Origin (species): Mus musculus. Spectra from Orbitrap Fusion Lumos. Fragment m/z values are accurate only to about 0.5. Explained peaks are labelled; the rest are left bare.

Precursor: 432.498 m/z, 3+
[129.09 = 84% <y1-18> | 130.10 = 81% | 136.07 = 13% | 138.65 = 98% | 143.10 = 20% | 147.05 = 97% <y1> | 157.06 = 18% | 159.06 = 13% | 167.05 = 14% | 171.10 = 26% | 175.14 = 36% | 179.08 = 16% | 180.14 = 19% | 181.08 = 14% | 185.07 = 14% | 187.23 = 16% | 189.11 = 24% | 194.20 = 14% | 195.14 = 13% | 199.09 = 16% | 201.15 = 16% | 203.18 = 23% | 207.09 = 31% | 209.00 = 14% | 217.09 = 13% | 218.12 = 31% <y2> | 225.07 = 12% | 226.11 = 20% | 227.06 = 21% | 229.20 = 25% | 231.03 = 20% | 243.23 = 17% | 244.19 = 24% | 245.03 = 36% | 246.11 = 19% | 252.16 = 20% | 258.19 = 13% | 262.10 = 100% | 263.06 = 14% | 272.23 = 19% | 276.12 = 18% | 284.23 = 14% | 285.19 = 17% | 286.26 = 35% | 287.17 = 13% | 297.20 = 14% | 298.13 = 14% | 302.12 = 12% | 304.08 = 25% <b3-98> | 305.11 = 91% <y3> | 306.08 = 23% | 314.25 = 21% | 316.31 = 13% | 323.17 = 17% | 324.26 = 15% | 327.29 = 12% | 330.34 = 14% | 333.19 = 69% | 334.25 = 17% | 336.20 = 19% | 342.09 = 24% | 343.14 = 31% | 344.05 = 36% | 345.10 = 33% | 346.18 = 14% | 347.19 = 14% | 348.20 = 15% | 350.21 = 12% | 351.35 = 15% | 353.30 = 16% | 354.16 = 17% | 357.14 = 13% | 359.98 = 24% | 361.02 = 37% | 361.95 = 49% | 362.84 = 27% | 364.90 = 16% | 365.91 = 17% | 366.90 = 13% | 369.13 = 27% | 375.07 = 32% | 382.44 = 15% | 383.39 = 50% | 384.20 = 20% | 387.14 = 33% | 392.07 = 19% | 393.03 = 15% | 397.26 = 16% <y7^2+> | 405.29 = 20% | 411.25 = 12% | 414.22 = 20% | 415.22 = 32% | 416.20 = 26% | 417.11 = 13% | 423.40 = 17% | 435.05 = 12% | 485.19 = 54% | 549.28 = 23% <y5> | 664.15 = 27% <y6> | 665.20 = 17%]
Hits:
1. HS(ph)PTEDDESAK, probability 0.70
2. HSPT(ph)EDDESAK, probability 0.30
Protein's organism: Mus musculus
Measured neutral mass: 1294.472 Da